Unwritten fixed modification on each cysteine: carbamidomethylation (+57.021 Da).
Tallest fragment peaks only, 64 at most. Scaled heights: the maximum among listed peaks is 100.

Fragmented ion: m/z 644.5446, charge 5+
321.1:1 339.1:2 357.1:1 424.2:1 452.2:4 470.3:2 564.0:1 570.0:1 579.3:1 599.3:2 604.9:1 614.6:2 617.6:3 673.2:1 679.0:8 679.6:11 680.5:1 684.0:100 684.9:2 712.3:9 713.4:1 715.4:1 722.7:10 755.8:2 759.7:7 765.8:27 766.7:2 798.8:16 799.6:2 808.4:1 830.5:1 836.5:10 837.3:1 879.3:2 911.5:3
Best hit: EASSLPQLVEMIADHQIETGLLKPDLKDK (confidence 99%)
Elemental formula: C141H236N36O47S | Explained intensity: 29% | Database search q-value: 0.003
Assigned peaks:
617.6  y16+++
722.7  y19+++
765.8  y20+++
798.8  y21+++
836.5  y22+++
911.5  y24+++

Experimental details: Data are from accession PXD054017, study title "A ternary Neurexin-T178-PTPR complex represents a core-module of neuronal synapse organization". Species listed for the study: Mus musculus and Rattus norvegicus. The sample: material: brain membrane fraction; treatment: affinity purification with anti-TAFA2; method: Orbitrap Elite, CID top10. Proteolysis was carried out with trypsin. Fragmentation type: CID. Fragments were measured at unit resolution, so match them within 0.5 m/z.